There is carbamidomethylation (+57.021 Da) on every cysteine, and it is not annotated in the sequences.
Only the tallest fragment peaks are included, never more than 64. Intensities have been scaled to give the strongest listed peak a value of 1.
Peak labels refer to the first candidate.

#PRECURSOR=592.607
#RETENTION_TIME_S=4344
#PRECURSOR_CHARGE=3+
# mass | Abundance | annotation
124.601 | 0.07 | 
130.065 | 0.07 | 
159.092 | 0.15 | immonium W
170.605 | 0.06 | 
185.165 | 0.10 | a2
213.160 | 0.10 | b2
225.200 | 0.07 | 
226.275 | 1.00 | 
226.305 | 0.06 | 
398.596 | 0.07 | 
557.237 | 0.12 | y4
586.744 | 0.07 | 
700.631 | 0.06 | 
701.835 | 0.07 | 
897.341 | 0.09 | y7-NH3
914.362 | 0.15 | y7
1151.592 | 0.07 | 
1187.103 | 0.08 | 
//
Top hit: VLNSYWVNQDSCYK (low)

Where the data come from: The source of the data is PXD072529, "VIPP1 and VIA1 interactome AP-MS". The study's record names Synechocystis sp. PCC 6803 and Chlamydomonas reinhardtii. Conditions of this sample: extract: co-immunoprecipitation eluate, in-gel trypsin digest. Proteins were cut into peptides with trypsin. Fragmentation = HCD.